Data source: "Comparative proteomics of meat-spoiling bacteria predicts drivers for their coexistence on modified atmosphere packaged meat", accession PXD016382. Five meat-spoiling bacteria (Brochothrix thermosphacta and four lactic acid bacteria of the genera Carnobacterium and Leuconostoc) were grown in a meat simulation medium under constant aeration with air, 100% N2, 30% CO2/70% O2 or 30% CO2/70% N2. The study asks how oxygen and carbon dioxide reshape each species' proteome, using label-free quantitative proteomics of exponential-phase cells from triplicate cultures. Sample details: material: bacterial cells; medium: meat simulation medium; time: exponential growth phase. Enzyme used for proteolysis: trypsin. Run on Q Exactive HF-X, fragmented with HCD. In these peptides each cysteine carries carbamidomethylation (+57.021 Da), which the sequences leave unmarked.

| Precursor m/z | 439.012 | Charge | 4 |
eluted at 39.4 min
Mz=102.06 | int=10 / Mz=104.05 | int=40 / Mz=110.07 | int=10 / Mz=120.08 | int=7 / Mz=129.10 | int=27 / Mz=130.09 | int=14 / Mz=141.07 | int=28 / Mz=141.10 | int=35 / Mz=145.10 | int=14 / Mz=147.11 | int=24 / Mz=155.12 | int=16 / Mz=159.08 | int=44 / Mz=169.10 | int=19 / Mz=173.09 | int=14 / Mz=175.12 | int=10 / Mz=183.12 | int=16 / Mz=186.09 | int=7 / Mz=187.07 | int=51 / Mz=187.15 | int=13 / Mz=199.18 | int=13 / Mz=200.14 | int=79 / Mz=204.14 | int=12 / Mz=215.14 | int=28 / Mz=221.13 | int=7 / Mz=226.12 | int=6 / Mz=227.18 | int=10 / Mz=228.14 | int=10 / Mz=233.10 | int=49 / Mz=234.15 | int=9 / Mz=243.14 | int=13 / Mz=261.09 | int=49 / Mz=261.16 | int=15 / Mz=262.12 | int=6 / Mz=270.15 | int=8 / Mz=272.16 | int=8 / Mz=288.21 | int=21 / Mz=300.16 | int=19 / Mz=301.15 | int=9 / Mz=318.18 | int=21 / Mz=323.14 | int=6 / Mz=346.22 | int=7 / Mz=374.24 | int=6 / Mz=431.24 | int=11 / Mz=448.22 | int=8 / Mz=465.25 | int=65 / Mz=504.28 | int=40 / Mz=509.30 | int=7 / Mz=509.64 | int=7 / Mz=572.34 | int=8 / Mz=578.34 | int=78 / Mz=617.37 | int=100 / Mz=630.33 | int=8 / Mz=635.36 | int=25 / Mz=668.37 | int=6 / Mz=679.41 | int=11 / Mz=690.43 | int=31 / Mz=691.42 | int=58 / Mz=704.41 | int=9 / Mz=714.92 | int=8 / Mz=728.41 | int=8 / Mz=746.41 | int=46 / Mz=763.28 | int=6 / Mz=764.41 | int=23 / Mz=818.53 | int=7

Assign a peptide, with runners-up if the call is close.
NIPATITSHKPGYLIK
Probability: 0.99
Close rivals: n/a

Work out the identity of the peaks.
y1 (147.11) | y3++ (187.15) | y6 (690.43) | y7 (818.53) | y10++ (572.34) | y12++ (679.41) | y13++ (714.92) | y14+++ (509.30) | b2 (228.14) | y1-H2O (129.10) | y1-NH3 (130.09) | a2 (200.14) | imm(H) (110.07) | y14+++ M+1 (509.64)

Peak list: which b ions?
b2.

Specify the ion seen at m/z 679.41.
m/z 679.41 is labelled y12++, which refers to the last 12 residues (TITSHKPGYLIK), charge 2+.

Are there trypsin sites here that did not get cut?
Count: 0.

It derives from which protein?
Formate acetyltransferase (pflB, A0AAW8RFT6, Carnobacterium divergens), residues 69 to 84 (other genes whose proteins hold it: 1).